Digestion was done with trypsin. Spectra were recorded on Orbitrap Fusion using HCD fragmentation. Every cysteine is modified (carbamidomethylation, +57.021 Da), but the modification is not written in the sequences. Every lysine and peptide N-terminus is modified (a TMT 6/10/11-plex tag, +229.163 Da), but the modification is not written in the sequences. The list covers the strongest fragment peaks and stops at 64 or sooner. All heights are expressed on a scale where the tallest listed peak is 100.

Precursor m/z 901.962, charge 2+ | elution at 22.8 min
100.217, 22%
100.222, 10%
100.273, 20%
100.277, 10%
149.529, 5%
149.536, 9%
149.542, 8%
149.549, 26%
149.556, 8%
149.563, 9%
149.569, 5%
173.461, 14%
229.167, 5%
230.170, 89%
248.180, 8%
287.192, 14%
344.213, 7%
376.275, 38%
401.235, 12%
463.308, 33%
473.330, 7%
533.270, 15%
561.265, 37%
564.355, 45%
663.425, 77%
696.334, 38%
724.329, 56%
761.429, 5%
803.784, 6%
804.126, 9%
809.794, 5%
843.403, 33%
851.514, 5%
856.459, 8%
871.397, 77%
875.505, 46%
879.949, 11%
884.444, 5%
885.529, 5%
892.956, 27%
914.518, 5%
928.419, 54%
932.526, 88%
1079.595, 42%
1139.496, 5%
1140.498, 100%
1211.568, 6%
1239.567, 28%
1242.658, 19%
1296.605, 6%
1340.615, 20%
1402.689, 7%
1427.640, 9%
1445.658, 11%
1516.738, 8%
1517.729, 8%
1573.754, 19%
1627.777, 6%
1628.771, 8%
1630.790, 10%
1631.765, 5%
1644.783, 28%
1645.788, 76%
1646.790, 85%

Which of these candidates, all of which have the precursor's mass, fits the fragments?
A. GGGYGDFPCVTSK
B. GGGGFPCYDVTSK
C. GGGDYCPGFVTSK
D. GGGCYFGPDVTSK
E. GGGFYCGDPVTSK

The peptide is GGGCYFGPDVTSK (D). b and y ions matched to peaks: 13 for A, 13 for B, 13 for C, 21 for D and 17 for E.

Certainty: 0.99
Matched peaks: 230.170: intact tag, 287.192: b1, 344.213: b2, 376.275: y1, 401.235: b3, 463.308: y2, 533.270: a4, 561.265: b4, 564.355: y3, 663.425: y4, 696.334: a5, 724.329: b5, 761.429: y5-17, 843.403: a6, 871.397: b6, 875.505: y6, 892.956: prec-18^2, 914.518: y7-18, 928.419: b7, 932.526: y7, 1079.595: y8, 1140.498: b9, 1211.568: a10, 1239.567: b10, 1242.658: y9, 1340.615: b11, 1402.689: y10, 1427.640: b12, 1516.738: y12, 1517.729: y12+i